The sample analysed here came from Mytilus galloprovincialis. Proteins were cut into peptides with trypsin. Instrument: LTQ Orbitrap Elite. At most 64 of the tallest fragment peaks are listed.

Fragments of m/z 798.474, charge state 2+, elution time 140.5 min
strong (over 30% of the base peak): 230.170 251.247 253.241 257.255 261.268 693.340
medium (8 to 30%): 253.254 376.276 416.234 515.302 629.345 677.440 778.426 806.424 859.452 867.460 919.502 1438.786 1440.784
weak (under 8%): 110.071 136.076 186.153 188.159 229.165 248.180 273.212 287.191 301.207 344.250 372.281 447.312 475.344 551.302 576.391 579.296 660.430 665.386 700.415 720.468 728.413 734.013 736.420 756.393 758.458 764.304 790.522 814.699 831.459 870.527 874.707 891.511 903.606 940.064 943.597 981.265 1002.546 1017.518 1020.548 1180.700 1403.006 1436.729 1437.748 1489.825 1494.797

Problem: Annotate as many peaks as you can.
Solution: [(376.276, "y1+ +K[+229.1629]"), (475.344, "y2+ +V"), (576.391, "y3+ +T"), (677.440, "y4+ +T"), (790.522, "y5+ +L"), (903.606, "y6+ +L"), (301.207, "b1+ +[+229.1629]-A"), (416.234, "b2+ +D"), (579.296, "b3+ +Y"), (693.340, "b4+ +N"), (806.424, "b5+ +L"), (919.502, "b6+ +L"), (1020.548, "b7+ +T"), (1002.546, "b7-H2O+"), (273.212, "a1+"), (551.302, "a3+"), (778.426, "a5+"), (891.511, "a6+"), (136.076, "Y immonium"), (230.170, "intact tag")]

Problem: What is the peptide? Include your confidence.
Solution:
- [+229.1629]-ADYNLLTTVK[+229.1629] (99%)

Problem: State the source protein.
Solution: Leucine-rich repeat-containing protein 23 (MGAL_10B078469, A0A8B6G4D5), residues 126 to 135; it is shared, with other genes numbering 1.